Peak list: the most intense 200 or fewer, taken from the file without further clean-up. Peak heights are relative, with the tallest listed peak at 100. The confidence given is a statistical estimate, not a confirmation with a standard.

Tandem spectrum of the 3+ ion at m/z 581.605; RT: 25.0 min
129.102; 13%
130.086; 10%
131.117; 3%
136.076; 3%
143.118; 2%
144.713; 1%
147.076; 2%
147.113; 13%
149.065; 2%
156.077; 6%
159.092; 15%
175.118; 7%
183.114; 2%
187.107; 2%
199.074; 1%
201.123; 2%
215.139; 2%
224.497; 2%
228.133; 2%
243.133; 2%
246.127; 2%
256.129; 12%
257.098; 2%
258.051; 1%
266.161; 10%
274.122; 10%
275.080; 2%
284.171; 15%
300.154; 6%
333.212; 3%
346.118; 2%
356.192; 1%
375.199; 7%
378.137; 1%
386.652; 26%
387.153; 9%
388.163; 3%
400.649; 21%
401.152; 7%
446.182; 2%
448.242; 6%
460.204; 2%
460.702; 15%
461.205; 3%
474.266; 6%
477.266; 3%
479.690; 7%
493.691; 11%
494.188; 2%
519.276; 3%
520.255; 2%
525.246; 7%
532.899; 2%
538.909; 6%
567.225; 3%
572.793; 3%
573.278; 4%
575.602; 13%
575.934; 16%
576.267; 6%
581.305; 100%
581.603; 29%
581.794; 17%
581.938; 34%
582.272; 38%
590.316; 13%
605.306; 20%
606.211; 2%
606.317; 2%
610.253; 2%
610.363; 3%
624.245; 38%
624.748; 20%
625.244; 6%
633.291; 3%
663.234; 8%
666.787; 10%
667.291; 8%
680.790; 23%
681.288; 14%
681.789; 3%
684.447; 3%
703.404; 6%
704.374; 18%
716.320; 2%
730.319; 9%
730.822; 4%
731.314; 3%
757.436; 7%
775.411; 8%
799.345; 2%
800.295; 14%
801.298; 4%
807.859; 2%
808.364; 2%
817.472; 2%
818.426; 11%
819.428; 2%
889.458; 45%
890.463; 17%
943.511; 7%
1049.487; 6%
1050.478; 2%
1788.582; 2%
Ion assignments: 582.272 (precursor+++ 13C2) | 624.245 (b9++) | 581.938 (precursor+++ 13C) | 581.603 (precursor+++) | 680.790 (b10++) | 400.649 (b6++) | 624.748 (b9++ 13C) | 575.934 (precursor-NH3+++) | 284.171 (y2) | 159.092 (immonium W) | 800.295 (b6) | 681.288 (b10++ 13C) | 575.602 (precursor-H2O+++) | 147.113 (y1) | 129.102 (y1-H2O) | 493.691 (b7++) | 130.086 (y1-NH3) | 266.161 (y2-H2O) | 730.319 (b11++) | 663.234 (b5) | 401.152 (b6++ 13C) | 943.511 (y7) | 757.436 (y6) | 625.244 (b9++ 13C2) | 576.267 (precursor-NH3+++ 13C) | 730.822 (b11++ 13C) | 801.298 (b6 13C) | 681.789 (b10++ 13C2) | 610.363 (y5) | 567.225 (b8++) | 494.188 (b7++ 13C) | 446.182 (b3) | 606.211 (b4)
Proposed peptides:
  RC(cam)EC(cam)GHWFNLVHK (99%)
Explained intensity: 45%
Bond coverage: 10 of 12
Organism: Psylliodes chrysocephalus
Precursor neutral mass: 1741.793 Da
Order not shown by the fragments: R1-E3
Further peaks fit a co-eluting peptide: IC(cam)NAVMVAER, 2+, precursor 581.79. Ions: 175.118 (y1) | 274.122 (b2) | 375.199 (y3) | 388.163 (b3) | 474.266 (y4) | 605.306 (y5) | 704.374 (y6) | 775.411 (y7) | 889.458 (y8) | 1049.487 (y9)

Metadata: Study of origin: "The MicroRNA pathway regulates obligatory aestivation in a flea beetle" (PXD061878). The sample was obtained from Psylliodes chrysocephalus. Sample details: material: whole body, adult females (pool of 4). The digest was prepared with trypsin. Recorded with HCD fragmentation (instrument: Q Exactive).